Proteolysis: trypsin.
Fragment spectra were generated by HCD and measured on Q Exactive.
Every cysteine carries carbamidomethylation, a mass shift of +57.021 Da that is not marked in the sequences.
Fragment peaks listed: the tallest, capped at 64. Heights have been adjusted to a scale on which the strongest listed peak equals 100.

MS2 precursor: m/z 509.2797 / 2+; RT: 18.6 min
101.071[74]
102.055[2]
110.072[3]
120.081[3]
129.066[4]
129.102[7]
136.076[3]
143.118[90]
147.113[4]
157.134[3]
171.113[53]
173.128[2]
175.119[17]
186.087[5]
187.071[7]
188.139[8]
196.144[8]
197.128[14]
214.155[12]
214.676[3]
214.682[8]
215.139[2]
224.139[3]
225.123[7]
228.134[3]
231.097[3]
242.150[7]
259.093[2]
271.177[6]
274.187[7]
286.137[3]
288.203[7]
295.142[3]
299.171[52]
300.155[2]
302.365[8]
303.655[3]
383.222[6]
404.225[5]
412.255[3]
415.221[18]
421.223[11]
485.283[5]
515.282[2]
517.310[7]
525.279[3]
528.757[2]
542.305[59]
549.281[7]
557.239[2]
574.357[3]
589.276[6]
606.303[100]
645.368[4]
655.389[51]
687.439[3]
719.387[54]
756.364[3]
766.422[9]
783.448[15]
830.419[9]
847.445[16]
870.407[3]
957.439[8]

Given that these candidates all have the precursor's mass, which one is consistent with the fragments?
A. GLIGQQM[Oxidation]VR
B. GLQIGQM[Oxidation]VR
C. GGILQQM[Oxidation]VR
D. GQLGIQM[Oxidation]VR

It's B: GLQIGQM[Oxidation]VR.

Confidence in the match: 0.99
Fragment matches: 606.303 y5; 143.118 a2; 101.071 Q immonium; 542.305 y5-CH4SO; 719.387 y6; 171.113 b2; 299.171 b3; 655.389 y6-CH4SO; 175.119 y1; 847.445 y7; 783.448 y7-CH4SO; 214.155 internal-LQ-CO; 421.223 y3; 830.419 y7-NH3; 242.150 internal-LQ; 274.187 y2; 549.281 y4; 271.177 a3; 589.276 y5-NH3; 485.283 y4-CH4SO; 186.087 internal-GQ; 303.655 y5++; 295.142 y5-NH3++; 412.255 b4